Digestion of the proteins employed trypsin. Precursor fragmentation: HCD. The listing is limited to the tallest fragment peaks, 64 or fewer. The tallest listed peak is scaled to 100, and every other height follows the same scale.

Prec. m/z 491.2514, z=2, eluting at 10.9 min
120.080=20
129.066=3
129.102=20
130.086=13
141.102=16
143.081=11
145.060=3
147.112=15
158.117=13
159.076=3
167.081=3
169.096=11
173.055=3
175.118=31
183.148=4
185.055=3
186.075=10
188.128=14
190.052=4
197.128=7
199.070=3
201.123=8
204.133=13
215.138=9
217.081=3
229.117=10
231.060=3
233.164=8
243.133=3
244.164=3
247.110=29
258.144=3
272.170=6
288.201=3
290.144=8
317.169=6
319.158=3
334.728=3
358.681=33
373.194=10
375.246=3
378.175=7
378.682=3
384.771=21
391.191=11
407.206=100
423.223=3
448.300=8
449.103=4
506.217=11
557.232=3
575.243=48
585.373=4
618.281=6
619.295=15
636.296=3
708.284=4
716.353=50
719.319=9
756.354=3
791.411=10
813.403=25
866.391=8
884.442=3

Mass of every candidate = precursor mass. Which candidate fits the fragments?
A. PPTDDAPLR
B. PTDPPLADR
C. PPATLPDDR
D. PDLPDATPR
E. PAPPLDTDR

E fits best. Matched b and y ions per candidate: 3 for A, 3 for B, 5 for C, 4 for D and 11 for E.

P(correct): 0.99
Peak identities:
175.118 → y1 +R
290.144 → y2 +D
391.191 → y3 +T
506.217 → y4 +D
619.295 → y5 +L
716.353 → y6 +P
358.681 → y6²⁺
813.403 → y7 +P
407.206 → y7²⁺
884.442 → y8 +A
169.096 → b2 +PA
141.102 → a2
199.070 → internal DT-H2O
201.123 → internal LD-CO
217.081 → internal DT
229.117 → internal LD
423.223 → internal PPLD